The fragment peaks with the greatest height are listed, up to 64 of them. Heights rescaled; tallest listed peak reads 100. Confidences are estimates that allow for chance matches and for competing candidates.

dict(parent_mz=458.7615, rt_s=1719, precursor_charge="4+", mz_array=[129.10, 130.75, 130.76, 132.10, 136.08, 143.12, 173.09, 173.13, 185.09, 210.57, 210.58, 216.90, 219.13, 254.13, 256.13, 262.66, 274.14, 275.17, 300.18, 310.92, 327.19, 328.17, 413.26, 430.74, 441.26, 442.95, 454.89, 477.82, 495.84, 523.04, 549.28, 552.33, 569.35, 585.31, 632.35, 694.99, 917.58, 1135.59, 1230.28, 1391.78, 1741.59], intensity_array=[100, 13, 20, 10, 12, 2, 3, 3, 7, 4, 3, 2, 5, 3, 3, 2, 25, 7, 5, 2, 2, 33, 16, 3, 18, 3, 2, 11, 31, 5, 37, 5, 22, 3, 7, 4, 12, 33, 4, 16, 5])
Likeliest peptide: RNGIKKPRSQRYESL
Estimated confidence: 0.90
Modifications: none; Calculated mass: 1831.0177 Da; Mass error: -0.4 ppm; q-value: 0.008; From protein: Large ribosomal subunit protein eL29 (RPL29, P47914); Species: Homo sapiens; Neutral mass: 1831.017 Da; Residues the ladder does not order: R1-G3, P7-E13
Peak identities: {"328.17": "b3", "1135.59": "y9", "569.35": "b5", "441.26": "b4", "413.26": "a4", "1391.78": "y11", "136.08": "Y immonium", "132.10": "y1", "632.35": "y10^2+", "552.33": "b5-NH3", "300.18": "a3", "219.13": "y2", "254.13": "b2-NH3"}

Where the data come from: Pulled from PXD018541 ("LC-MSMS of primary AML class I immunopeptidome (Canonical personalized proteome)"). Sample source (organism): Homo sapiens. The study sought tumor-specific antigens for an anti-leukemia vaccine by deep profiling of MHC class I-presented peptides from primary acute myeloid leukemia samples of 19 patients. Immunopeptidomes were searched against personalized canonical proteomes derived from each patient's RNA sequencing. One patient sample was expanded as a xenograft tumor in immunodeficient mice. The sample: material: leukemic blasts; clinical group: acute myeloid leukemia; extract: MHC class I peptides. Undigested sample; no protease applied. Run on Q Exactive HF.